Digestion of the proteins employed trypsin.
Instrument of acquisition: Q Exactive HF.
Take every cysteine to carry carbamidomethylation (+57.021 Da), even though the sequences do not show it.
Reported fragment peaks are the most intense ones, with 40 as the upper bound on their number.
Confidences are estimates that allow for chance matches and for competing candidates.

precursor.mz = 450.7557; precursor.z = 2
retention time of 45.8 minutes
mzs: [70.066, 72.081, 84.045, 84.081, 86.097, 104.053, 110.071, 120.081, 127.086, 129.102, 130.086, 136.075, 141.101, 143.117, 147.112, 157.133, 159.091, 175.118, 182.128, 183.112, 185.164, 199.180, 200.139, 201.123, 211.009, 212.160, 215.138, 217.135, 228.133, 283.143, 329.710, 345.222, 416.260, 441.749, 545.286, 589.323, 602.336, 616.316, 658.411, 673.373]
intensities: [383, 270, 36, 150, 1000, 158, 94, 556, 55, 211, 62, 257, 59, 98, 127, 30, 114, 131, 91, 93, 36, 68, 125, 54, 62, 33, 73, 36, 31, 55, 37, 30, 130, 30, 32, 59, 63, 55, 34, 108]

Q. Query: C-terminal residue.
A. That is arginine (R).

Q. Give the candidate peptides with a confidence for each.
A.
* QVAWAIGR | almost certain, 98%

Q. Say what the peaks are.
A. 72.08 is immonium V, 84.05 is immonium Q-NH3, 86.10 is immonium L/I, 159.09 is immonium W, 175.12 is y1, 200.14 is a2, 228.13 is b2, 345.22 is y3, 416.26 is y4, 441.75 is parent-H2O++, 602.34 is y5, 673.37 is y6

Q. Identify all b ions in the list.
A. b2.

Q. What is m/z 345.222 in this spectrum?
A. The signal at m/z 345.222 corresponds to y3, namely the last 3 residues (IGR), charge 1+.

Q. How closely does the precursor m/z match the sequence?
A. Error in ppm: -1.0 (calculated m/z 450.7561).

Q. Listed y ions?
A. y1, y3, y4, y5 and y6.